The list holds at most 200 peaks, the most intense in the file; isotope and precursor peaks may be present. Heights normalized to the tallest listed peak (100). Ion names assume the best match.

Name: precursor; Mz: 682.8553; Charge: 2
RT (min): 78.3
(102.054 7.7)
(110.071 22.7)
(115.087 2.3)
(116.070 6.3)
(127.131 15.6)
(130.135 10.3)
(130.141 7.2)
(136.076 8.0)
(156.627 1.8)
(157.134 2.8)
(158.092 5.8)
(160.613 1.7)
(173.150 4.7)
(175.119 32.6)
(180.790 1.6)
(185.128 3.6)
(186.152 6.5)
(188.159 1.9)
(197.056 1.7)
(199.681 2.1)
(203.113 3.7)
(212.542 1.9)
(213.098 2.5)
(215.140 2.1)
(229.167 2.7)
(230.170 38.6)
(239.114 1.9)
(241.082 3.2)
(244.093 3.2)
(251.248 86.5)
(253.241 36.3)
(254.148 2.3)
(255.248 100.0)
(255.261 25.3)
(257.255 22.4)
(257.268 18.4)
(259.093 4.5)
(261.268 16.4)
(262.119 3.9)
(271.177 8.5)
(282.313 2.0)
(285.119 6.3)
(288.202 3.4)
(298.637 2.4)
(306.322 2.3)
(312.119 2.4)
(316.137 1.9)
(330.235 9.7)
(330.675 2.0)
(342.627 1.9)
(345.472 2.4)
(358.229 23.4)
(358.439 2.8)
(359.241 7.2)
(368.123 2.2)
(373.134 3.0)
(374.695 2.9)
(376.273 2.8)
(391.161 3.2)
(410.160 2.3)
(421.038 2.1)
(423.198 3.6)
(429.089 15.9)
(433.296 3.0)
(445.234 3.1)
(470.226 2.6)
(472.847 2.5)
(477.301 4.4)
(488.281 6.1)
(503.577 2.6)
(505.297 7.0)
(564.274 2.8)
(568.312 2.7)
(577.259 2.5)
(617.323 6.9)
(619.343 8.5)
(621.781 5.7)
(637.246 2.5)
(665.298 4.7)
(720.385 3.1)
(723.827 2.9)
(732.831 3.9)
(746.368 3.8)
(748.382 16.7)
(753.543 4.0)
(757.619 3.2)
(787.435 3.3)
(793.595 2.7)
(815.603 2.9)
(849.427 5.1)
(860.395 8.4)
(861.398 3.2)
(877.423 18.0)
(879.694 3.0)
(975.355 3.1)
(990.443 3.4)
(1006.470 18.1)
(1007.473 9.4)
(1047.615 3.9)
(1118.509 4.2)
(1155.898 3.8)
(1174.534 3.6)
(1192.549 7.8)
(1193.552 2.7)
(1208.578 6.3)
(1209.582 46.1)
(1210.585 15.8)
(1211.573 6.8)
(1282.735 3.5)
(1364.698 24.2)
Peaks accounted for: 175.12 (y1 +R); 288.20 (y2 +I); 359.24 (y3 +A); 488.28 (y4 +E); 617.32 (y5 +E); 746.37 (y6 +E); 358.23 (b1 +(tmt)-Q); 505.30 (b2 +F); 619.34 (b3 +N); 748.38 (b4 +E); 877.42 (b5 +E); 1006.47 (b6 +E); 158.09 (y1-17); 271.18 (y2-17); 990.44 (y8-17); 330.24 (a1); 477.30 (a2); 720.39 (a4); 849.43 (a5); 1364.70 (prec); 373.13 (int(NEE)); 391.16 (int(FNE)); 102.05 (immonium E); 230.17 (whole tag); 127.13 (reporter); 130.14 (reporter); 130.14 (reporter); 1007.47 (b6 iso1)
Assignment: (tmt)-QFNEEEAIR
Assignment confidence: near certain
Modified residues: a TMT 6/10/11-plex tag on the N-terminus
Molecular formula: C56[13C]4H94N15[15N]O20
Calculated monoisotopic mass: 1363.6935 Da
Backbone bonds with an ion: 8 of 8
Protein: Elongation of very long chain fatty acids protein 6 (ELOVL6, A0A3Q2G972)
Residues: 14-22
Species: Cyprinodon variegatus
Precursor neutral mass: 1363.696 Da

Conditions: Sample origin: Cyprinodon variegatus. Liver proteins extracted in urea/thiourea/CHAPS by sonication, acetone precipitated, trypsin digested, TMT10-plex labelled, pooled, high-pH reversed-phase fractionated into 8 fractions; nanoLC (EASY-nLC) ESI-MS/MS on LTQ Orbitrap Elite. Recorded for this sample: run type: fraction series; material: liver; sex: male; TMT mix: 5 ethinyl estradiol 100 ng/L pools and 5 solvent control (DMSO) pools; time: 7 days exposure. Protease for the digest: trypsin. The mass spectrometer used for acquisition was LTQ Orbitrap Elite.